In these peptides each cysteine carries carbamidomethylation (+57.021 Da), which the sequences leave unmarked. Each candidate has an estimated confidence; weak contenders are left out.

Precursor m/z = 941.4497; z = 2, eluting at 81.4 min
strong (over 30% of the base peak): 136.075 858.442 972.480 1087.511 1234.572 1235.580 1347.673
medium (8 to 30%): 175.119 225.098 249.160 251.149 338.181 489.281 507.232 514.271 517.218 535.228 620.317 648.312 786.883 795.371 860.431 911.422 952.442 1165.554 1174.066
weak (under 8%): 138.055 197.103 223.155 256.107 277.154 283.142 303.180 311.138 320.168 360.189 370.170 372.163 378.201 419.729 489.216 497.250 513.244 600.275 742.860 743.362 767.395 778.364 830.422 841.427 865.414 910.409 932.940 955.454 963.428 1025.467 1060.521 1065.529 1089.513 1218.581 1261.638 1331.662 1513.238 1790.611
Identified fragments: 136.075 is immonium Y, 175.119 is y1, 197.103 is int SH-CO, 223.155 is int HL-CO, 225.098 is int SH, 251.149 is int HL, 283.142 is a2, 303.180 is y2, 311.138 is b2, 320.168 is int SHL-H2O, 338.181 is int SHL, 370.170 is a3, 372.163 is int FSH, 489.281 is y4, 507.232 is a4, 513.244 is int HLFD, 517.218 is b4-H2O, 535.228 is b4, 620.317 is a5, 648.312 is b5, 742.860 is y13++, 743.362 is y13++ iso1, 795.371 is b6, 841.427 is y8-NH3, 858.442 is y8, 910.409 is b7, 932.940 is prec-NH3++, 955.454 is y9-NH3, 972.480 is y9, 1087.511 is y10, 1234.572 is y11, 1235.580 is y11 iso1, 1347.673 is y12
Putative IDs:
1. YFSHLFDNPSNASVQR: 99%
Molecular formula: C84H120N24O26; Mass error: +2.3 ppm; Bond coverage: 10 of 15; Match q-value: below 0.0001; Species: Mytilus edulis; Observed mass: 1880.885 Da

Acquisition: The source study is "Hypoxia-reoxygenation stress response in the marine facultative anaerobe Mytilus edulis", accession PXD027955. Source organism: Mytilus edulis. The sample: material: digestive gland mitochondria; extract: phosphoprotein enrichment; treatment: hypoxia-reoxygenation (10 min anoxia, 15 min reoxygenation). The peptides result from digestion with trypsin. Data acquired on Q Exactive.